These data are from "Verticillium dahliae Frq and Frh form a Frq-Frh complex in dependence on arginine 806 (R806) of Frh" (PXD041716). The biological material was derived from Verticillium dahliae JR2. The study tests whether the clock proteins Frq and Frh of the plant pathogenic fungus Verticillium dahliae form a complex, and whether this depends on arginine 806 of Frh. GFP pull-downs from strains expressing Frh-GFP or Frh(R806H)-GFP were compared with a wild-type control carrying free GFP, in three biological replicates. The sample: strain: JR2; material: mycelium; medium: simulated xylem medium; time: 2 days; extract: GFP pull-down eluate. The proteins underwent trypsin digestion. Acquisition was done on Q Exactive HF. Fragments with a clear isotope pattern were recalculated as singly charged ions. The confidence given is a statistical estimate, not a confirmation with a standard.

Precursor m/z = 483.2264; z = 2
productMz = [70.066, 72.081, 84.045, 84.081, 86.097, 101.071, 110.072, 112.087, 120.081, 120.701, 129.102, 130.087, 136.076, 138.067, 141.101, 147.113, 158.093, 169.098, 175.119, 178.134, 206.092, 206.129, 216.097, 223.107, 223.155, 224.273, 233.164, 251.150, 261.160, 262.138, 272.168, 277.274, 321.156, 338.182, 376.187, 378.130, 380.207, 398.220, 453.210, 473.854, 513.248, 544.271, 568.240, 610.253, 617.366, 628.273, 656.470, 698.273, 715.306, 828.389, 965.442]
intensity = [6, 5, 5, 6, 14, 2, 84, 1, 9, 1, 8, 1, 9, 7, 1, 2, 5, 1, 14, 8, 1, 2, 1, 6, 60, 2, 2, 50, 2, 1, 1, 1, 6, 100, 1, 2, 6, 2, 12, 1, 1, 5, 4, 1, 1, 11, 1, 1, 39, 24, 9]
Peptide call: HLFDDYR - 99%
PTMs: none; Chemical formula: C44H60N12O13; Calculated monoisotopic mass: 964.4403 Da; Observed mass: 964.438 Da; Stretches of unproven order: none
Fragment matches:
| m/z | ion |
|---|---|
| 175.119 | y(1) +R |
| 338.182 | y(2) +Y |
| 453.210 | y(3) +D |
| 568.240 | y(4) +D |
| 715.306 | y(5) +F |
| 828.389 | y(6) +L |
| 251.150 | b(2) +HL |
| 398.220 | b(3) +F |
| 513.248 | b(4) +D |
| 628.273 | b(5) +D |
| 158.093 | y(1)-NH3 |
| 321.156 | y(2)-NH3 |
| 698.273 | y(5)-NH3 |
| 380.207 | b(3)-H2O |
| 223.155 | a(2) |
| 233.164 | int(LF-CO) |
| 261.160 | int(LF) |
| 376.187 | int(LFD) |
| 378.130 | int(FDD) |
| 86.097 | imm. L/I |
| 110.072 | imm. H |
| 112.087 | imm. R-NH3 |
| 120.081 | imm. F |
| 136.076 | imm. Y |